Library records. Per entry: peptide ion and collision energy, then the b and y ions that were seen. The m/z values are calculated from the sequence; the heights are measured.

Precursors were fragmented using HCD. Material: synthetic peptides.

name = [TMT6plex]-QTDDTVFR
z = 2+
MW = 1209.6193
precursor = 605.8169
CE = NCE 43
1) 175.119: I = 100 y1+
2) 322.187: I = 18 y2+
3) 358.229: I = 37 b1+
4) 421.256: I = 9 y3+
5) 459.276: I = 12 b2+
6) 522.303: I = 90 y4+
7) 574.303: I = 38 b3+
8) 637.330: I = 45 y5+
9) 689.330: I = 94 b4+
10) 752.357: I = 5 y6+
11) 790.378: I = 47 b5+
12) 853.405: I = 11 y7+
13) 889.446: I = 10 b6+

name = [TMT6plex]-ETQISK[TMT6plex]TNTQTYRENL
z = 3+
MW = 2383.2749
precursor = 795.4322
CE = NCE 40
1) 132.102: I = 4 y1+
2) 246.145: I = 5 y2+
3) 359.213: I = 92 b1+
4) 460.260: I = 48 b2+
5) 531.289: I = 12 y4+
6) 573.350: I = 32 b6++
7) 588.319: I = 100 b3+
8) 623.874: I = 16 b7++
9) 680.895: I = 36 b8++
10) 694.352: I = 13 y5+
11) 701.403: I = 41 b4+
12) 731.419: I = 19 b9++
13) 788.435: I = 17 b5+
14) 842.447: I = 14 y12++
15) 845.972: I = 11 b11++
16) 898.989: I = 7 y13++
17) 923.458: I = 12 y7+
18) 927.504: I = 10 b12++
19) 963.018: I = 3 y14++
20) 1013.542: I = 9 y15++
21) 1024.506: I = 11 y8+
22) 1138.549: I = 13 y9+
23) 1239.596: I = 18 y10+
24) 1683.886: I = 4 y12+
25) 1796.970: I = 3 y13+

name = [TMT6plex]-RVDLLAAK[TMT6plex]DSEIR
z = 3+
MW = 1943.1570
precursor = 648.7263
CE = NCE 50
1) 175.119: I = 100 y1+
2) 193.639: I = 4 b1++
3) 288.203: I = 78 y2+
4) 300.687: I = 49 b3++
5) 357.229: I = 7 b4++
6) 386.271: I = 20 b1+
7) 413.771: I = 4 b5++
8) 449.290: I = 6 b6++
9) 484.808: I = 3 b7++
10) 485.340: I = 6 b2+
11) 504.278: I = 48 y4+
12) 600.367: I = 36 b3+
13) 619.305: I = 5 y5+
14) 713.451: I = 9 b4+
15) 826.535: I = 5 b5+
16) 897.572: I = 5 b6+
17) 968.609: I = 6 b7+

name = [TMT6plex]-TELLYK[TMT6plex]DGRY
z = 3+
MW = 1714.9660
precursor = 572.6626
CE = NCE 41
1) 182.081: I = 7 y1+
2) 331.218: I = 17 b1+
3) 338.182: I = 3 y2+
4) 395.204: I = 100 y3+
5) 434.248: I = 4 y5++
6) 460.260: I = 67 b2+
7) 510.231: I = 6 y4+
8) 515.780: I = 5 y6++
9) 572.322: I = 10 y7++
10) 573.345: I = 72 b3+
11) 603.879: I = 16 b6++
12) 628.864: I = 6 y8++
13) 661.392: I = 68 b7++
14) 686.429: I = 46 b4+
15) 689.903: I = 16 b8++
16) 693.385: I = 7 y9++
17) 849.492: I = 16 b5+
18) 867.489: I = 11 y5+
19) 1030.552: I = 8 y6+
20) 1143.636: I = 6 y7+
21) 1256.720: I = 3 y8+

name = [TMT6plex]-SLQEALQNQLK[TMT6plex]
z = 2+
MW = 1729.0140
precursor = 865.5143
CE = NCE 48
1) 317.202: I = 100 b1+
2) 376.276: I = 44 y1+
3) 430.286: I = 57 b2+
4) 489.360: I = 16 y2+
5) 558.345: I = 59 b3+
6) 617.418: I = 6 y3+
7) 687.387: I = 84 b4+
8) 731.461: I = 8 y4+
9) 758.425: I = 45 b5+
10) 859.520: I = 2 y5+
11) 871.509: I = 10 b6+
12) 999.567: I = 4 b7+
13) 1113.610: I = 2 b8+

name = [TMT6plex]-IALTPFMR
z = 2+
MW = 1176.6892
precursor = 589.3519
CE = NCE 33
1) 175.119: I = 100 y1+
2) 306.159: I = 7 y2+
3) 343.254: I = 76 b1+
4) 414.291: I = 39 b2+
5) 527.375: I = 40 b3+
6) 550.281: I = 22 y4+
7) 628.423: I = 99 b4+
8) 651.328: I = 17 y5+
9) 764.412: I = 19 y6+
10) 835.449: I = 74 y7+
11) 872.544: I = 39 b6+
12) 1003.585: I = 17 b7+

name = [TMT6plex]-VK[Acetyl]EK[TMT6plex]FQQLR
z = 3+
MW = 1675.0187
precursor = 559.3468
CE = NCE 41
1) 175.119: I = 100 y1+
2) 250.176: I = 4 b2++
3) 288.203: I = 10 y2+
4) 314.697: I = 5 b3++
5) 329.239: I = 34 b1+
6) 416.262: I = 11 y3+
7) 493.326: I = 84 b4++
8) 499.344: I = 28 b2+
9) 524.827: I = 22 y6++
10) 544.320: I = 16 y4+
11) 566.860: I = 51 b5++
12) 589.348: I = 11 y7++
13) 628.387: I = 27 b3+
14) 630.889: I = 67 b6++
15) 674.401: I = 52 y8++
16) 691.389: I = 14 y5+
17) 694.919: I = 43 b7++
18) 1048.646: I = 5 y6+
19) 1177.689: I = 4 y7+

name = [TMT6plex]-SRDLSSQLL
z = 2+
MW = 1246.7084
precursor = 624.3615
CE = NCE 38
1) 132.102: I = 10 y1+
2) 245.186: I = 15 y2+
3) 351.211: I = 3 b4++
4) 394.727: I = 5 b5++
5) 438.243: I = 13 b6++
6) 502.272: I = 100 b7++
7) 558.814: I = 33 b8++
8) 588.330: I = 9 b3+
9) 701.414: I = 1 b4+
10) 788.446: I = 2 b5+
11) 875.478: I = 8 b6+
12) 931.521: I = 1 y8+
13) 1003.537: I = 20 b7+
14) 1116.621: I = 2 b8+

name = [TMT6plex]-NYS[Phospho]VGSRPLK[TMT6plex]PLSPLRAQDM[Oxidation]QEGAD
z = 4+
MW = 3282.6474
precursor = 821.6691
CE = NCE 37
1) 134.045: I = 100 y1+
2) 205.082: I = 86 y2+
3) 262.103: I = 30 y3+
4) 344.213: I = 24 b1+
5) 391.146: I = 13 y4+
6) 507.276: I = 11 b2+
7) 792.450: I = 12 b17+++
8) 820.950: I = 42 b10++
9) 835.137: I = 85 b18+++
10) 837.778: I = 14 y21+++
11) 870.801: I = 23 y22+++
12) 873.479: I = 14 b19+++
13) 1074.603: I = 18 b15++

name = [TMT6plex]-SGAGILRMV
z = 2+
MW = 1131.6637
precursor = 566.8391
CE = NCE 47
1) 118.086: I = 2 y1+
2) 249.127: I = 8 y2+
3) 317.202: I = 11 b1+
4) 374.224: I = 9 b2+
5) 405.228: I = 6 y3+
6) 442.779: I = 9 b7++
7) 445.261: I = 19 b3+
8) 502.282: I = 100 b4+
9) 518.312: I = 4 y4+
10) 615.366: I = 54 b5+
11) 631.396: I = 1 y5+
12) 688.417: I = 4 y6+
13) 728.450: I = 12 b6+
14) 759.455: I = 2 y7+
15) 816.476: I = 5 y8+

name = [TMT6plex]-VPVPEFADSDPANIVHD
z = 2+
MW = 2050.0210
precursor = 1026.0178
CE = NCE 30
1) 271.104: I = 88 y2+
2) 329.239: I = 100 b1+
3) 370.172: I = 32 y3+
4) 426.291: I = 6 b2+
5) 483.256: I = 4 y4+
6) 525.360: I = 46 b3+
7) 597.299: I = 5 y5+
8) 751.455: I = 10 b5+
9) 763.842: I = 6 y14++
10) 765.389: I = 54 y7+
11) 880.416: I = 3 y8+
12) 898.524: I = 7 b6+
13) 967.448: I = 8 y9+
14) 969.561: I = 8 b7+
15) 1082.475: I = 3 y10+
16) 1084.588: I = 13 b8+
17) 1171.620: I = 4 b9+
18) 1286.647: I = 50 b10+
19) 1300.580: I = 3 y12+
20) 1454.736: I = 5 b12+
21) 1526.676: I = 5 y14+
22) 1568.779: I = 6 b13+
23) 1722.797: I = 6 y16+
24) 1780.932: I = 4 b15+

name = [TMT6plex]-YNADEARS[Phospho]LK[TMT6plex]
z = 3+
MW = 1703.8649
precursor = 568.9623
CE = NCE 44
1) 376.276: I = 73 y1+
2) 393.234: I = 20 b1+
3) 442.252: I = 5 y5++
4) 489.360: I = 40 y2+
5) 507.276: I = 44 b2+
6) 525.264: I = 15 b7++
7) 578.314: I = 25 b3+
8) 693.341: I = 100 b4+
9) 822.383: I = 33 b5+
10) 893.420: I = 10 b6+
11) 1312.646: I = 5 y9+

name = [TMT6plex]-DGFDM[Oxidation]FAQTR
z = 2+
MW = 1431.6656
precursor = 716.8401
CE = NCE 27
1) 175.119: I = 25 y1+
2) 276.167: I = 5 y2+
3) 345.197: I = 43 b1+
4) 402.219: I = 7 b2+
5) 404.225: I = 4 y3+
6) 475.262: I = 5 y4+
7) 549.287: I = 8 b3+
8) 622.331: I = 8 y5+
9) 664.314: I = 100 b4+
10) 769.366: I = 40 y6+
11) 811.349: I = 13 b5+
12) 884.393: I = 3 y7+
13) 958.418: I = 9 b6+
14) 1029.455: I = 12 b7+
15) 1031.462: I = 1 y8+
16) 1088.483: I = 18 y9+
17) 1157.513: I = 9 b8+
18) 1258.561: I = 5 b9+